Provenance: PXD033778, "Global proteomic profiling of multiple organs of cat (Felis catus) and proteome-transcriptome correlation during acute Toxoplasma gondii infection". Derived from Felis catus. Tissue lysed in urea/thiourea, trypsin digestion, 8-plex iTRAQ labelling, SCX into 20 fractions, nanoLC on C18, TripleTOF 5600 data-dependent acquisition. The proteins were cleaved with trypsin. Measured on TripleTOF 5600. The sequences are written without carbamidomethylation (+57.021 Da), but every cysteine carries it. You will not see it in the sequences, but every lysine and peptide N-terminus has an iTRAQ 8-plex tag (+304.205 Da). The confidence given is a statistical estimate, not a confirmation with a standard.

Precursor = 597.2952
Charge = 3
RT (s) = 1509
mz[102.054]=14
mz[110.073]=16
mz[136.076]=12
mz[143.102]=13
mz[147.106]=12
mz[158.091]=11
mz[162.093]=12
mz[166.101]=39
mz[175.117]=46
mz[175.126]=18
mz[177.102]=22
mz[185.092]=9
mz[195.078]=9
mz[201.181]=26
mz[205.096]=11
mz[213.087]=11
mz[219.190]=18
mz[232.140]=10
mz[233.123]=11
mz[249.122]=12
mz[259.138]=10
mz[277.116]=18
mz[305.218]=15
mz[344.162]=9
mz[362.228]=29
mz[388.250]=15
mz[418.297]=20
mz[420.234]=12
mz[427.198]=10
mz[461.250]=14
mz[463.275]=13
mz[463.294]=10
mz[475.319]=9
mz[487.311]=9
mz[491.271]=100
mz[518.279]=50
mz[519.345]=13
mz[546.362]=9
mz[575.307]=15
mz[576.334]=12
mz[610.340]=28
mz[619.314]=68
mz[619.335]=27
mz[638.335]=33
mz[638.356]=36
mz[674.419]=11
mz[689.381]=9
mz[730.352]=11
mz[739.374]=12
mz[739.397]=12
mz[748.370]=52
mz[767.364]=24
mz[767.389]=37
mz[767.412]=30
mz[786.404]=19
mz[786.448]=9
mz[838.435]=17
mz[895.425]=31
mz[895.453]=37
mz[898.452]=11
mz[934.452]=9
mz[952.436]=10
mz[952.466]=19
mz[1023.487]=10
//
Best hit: GEFEAGFETGGQTR, 99%
Mods: only the fixed ones; Chemical formula: C70[13C]7H116N21[15N]O27; Monoisotopic mass: 1788.8585 Da; Measured neutral mass: 1788.864 Da
Labelled peaks: 175.117 -> y1; 461.250 -> y4; 619.314 -> y6; 748.370 -> y7; 895.425 -> y8; 952.436 -> y9; 1023.487 -> y10; 362.228 -> b1; 491.271 -> b2; 638.335 -> b3; 767.389 -> b4; 838.435 -> b5; 895.453 -> b6; 158.091 -> y1-NH3; 259.138 -> y2-NH3; 730.352 -> y7-H2O; 934.452 -> y9-H2O; 463.275 -> a2; 610.340 -> a3; 739.397 -> a4; 177.102 -> int GF-CO; 205.096 -> int GF; 249.122 -> int EF-CO; 277.116 -> int EF; 102.054 -> E immonium